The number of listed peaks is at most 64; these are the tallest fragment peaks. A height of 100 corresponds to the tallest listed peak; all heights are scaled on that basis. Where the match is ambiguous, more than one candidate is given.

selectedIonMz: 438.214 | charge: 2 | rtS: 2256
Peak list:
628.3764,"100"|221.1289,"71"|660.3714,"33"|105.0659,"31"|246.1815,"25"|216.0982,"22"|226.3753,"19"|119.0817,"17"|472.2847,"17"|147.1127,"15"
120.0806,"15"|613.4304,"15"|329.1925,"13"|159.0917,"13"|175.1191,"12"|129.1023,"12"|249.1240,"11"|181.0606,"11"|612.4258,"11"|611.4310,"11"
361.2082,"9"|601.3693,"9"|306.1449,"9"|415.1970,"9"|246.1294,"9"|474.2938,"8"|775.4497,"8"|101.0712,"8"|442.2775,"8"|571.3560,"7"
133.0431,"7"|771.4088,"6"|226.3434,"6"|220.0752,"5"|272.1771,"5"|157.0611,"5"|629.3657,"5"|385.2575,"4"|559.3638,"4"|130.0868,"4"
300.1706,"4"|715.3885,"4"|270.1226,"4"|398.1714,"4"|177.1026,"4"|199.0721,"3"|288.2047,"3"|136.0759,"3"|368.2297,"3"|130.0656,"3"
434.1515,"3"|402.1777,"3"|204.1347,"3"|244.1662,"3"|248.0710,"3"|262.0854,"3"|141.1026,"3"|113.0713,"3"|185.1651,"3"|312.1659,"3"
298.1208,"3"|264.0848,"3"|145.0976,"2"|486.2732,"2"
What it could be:
- C[+57.0215]SWLPGR (highly likely, 90%)
Modifications: carbamidomethylation on C1
Calculated mass: 874.4120 Da
Share of listed intensity explained: 10%
Bonds covered: 5 of 6
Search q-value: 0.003
Source protein: Interleukin-13 receptor subunit alpha-1 (IL13RA1, P78552)
Protein positions: 144-150
Organism: Homo sapiens
Precursor neutral mass: 874.413 Da
Peak assignments:
a1	133.0431
imm W	159.0917
y1	175.1191
a2	220.0752
b2	248.0710
y3-NH3	312.1659
y3	329.1925
b3	434.1515
y4	442.2775
y6	715.3885
Likely also present: TFGVSPLR [z=2] - b2 249.1240, y2 288.2047, b3 306.1449, y3 385.2575, y4 472.2847, y5 571.3560, y6 628.3764, y7 775.4497

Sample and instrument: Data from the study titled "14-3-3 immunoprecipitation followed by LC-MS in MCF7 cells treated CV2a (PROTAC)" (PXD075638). Organism(s): Homo sapiens. Experimental condition: strain: MCF7; material: cells; extract: pan-14-3-3 immunoprecipitation. The protein sample was treated with trypsin for digestion. Spectra were recorded on Orbitrap Exploris 480 using HCD fragmentation.